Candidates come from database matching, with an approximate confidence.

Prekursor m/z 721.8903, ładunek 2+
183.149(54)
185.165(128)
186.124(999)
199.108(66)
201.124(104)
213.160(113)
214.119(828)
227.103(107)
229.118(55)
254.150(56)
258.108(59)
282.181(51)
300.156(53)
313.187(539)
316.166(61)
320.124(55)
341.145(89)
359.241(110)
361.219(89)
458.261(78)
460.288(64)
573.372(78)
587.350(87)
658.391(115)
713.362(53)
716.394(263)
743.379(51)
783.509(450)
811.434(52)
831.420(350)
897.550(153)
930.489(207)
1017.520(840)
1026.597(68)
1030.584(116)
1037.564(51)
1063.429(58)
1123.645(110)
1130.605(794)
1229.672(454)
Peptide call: NVVLSVDEVEALR
Reliability: highly likely
Runners-up: none close
Elemental formula: C62H107N17O22; Precursor error: -8.0 ppm; Matched intensity: 73%; Backbone bonds with an ion: 8 of 12; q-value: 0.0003; Protein: UPF0251 protein CT0950 (CT0950, Q8KDU4); Protein positions: 36-48; Taxon: Chlorobaculum tepidum; Order taken from the database: N1-V2, V9-E10, A11-R13
Annotation: a2 (186.124); y9 (1017.520); b2 (214.119); y10 (1130.605); b3 (313.187); y11 (1229.672); y7 (831.420); y6 (716.394); y8 (930.489); internal VL-CO (185.165); internal VL (213.160); y3 (359.241); internal LS (201.124); y5 (587.350); internal EV (229.118); internal VEA (300.156)

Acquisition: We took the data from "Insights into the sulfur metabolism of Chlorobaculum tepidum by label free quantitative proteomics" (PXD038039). Sample: Chlorobaculum tepidum TLS. Conditions of this sample: material: whole cell lysate; time: 20 hours post incubation. The peptides come from proteins digested with trypsin. Fragmentation = HCD.